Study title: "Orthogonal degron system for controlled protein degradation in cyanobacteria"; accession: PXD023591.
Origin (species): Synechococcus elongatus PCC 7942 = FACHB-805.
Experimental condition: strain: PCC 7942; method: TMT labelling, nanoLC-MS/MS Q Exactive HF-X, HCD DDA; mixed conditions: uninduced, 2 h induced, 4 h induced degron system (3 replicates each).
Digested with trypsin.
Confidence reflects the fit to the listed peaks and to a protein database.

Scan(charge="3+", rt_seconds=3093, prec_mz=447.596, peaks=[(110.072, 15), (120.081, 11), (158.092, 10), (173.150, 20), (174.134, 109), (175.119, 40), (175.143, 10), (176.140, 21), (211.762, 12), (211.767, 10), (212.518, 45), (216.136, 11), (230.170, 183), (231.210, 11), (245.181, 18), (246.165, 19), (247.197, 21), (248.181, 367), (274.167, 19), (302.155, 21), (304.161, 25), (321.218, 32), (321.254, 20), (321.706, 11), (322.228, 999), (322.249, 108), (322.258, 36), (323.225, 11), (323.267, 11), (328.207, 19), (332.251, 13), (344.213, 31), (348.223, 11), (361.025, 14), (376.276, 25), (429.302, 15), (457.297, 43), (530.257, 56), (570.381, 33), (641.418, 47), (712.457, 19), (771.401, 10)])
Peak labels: 175.119 is y1 +R, 304.161 is y2 +E, 530.257 is y4 +PE, 771.401 is y7 +AAV, 344.213 is b1 +[+229.1629]-N, 457.297 is b2 +I, 570.381 is b3 +L, 641.418 is b4 +A, 712.457 is b5 +A, 158.092 is y1-17, 429.302 is a2, 230.170 is tag ion
Best candidate: [+229.1629]-NILAAVPEER
P(correct): 90%
Mods: a TMT 6/10/11-plex tag on the N-terminus
Molecular formula: C56[13C]4H102N15[15N]O18
Calculated monoisotopic mass: 1339.7663 Da
Intensity explained: 20%
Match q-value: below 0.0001
Measured neutral mass: 1339.766 Da
Order taken from the database: P7-E8